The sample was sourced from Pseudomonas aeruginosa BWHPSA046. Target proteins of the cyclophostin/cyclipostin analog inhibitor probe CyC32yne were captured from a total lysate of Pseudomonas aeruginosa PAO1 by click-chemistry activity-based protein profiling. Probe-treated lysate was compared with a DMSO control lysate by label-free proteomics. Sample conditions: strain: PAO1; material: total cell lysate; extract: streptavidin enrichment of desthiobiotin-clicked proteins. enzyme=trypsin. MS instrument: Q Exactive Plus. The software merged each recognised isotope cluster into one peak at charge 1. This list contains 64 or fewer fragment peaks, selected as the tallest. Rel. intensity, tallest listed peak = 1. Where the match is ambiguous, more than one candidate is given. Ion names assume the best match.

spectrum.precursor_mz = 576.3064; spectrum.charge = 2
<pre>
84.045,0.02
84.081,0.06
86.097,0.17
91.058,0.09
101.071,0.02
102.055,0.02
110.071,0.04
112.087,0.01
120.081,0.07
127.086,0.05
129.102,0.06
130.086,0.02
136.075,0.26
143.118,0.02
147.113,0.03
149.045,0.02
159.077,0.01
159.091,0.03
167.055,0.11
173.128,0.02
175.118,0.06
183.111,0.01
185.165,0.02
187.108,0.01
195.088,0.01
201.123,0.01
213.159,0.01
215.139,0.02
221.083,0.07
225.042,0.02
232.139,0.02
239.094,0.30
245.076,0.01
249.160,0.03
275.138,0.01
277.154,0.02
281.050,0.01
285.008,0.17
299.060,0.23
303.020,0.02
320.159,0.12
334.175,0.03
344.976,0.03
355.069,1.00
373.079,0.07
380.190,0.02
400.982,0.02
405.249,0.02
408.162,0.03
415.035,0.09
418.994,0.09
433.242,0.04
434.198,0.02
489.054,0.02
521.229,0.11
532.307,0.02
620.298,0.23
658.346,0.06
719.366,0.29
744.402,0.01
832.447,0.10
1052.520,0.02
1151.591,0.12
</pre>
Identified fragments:
86.097 → L/I immonium
112.087 → R-NH3 immonium
129.102 → a2
136.075 → Y immonium
175.118 → y1
320.159 → b3
334.175 → internal GYI
405.249 → a4
433.242 → b4
434.198 → y3
521.229 → y4
532.307 → b5
620.298 → y5
719.366 → y6
832.447 → y7
Top hit: VGYIVVSSD(cam)R, probability 70%
Neutral mass: 1150.598 Da